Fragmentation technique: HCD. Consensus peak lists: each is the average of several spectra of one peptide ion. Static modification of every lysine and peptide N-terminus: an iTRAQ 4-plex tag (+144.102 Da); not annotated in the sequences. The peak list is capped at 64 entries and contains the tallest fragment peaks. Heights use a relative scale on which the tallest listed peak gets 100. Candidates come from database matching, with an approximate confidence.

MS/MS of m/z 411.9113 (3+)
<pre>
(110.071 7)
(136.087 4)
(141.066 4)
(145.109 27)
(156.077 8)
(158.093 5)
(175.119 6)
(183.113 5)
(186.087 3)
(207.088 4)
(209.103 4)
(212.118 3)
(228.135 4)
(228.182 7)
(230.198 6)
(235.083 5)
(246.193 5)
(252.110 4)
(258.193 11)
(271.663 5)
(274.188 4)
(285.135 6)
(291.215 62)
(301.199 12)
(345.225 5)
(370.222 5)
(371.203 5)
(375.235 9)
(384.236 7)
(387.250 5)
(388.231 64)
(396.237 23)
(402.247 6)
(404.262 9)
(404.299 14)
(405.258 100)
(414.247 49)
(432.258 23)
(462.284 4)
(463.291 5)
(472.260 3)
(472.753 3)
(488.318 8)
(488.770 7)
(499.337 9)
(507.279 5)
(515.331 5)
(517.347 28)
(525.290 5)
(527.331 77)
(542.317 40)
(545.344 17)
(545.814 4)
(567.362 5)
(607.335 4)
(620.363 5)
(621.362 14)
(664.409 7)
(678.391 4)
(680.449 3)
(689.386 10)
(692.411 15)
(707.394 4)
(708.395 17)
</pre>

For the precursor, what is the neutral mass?
The m/z less the proton mass (1.00728), all multiplied by 3, is 1232.712 Da.

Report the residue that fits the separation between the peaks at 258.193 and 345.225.
The spacing comes out at 87.032. That corresponds to serine (S), residue mass 87.032.

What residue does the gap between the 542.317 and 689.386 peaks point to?
The gap amounts to 147.069; the matching residue is phenylalanine (F) at residue mass 147.068.

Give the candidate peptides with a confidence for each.
ISSLFHNK - near certain

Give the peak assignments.
291.22 (y1), 405.26 (y2), 542.32 (y3), 271.66 (y3 2+), 689.39 (y4), 488.77 (y7 2+), 258.19 (b1), 345.23 (b2), 432.26 (b3), 545.34 (b4), 692.41 (b5), 472.26 (b7 2+), 274.19 (y1-NH3), 387.25 (y2-H2O), 388.23 (y2-NH3), 525.29 (y3-NH3), 414.25 (b3-H2O), 527.33 (b4-H2O), 230.20 (a1), 404.26 (a3), 517.35 (a4), 664.41 (a5), 252.11 (internal HN), 285.14 (internal FH), 110.07 (immonium H), 145.11 (tag ion)

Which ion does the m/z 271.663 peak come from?
The m/z 271.663 peak is y3 2+, meaning the last 3 residues (HNK), charge 2+.

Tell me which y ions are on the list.
y1, y2, y3, y4 and y7.

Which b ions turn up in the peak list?
b1, b2, b3, b4, b5 and b7.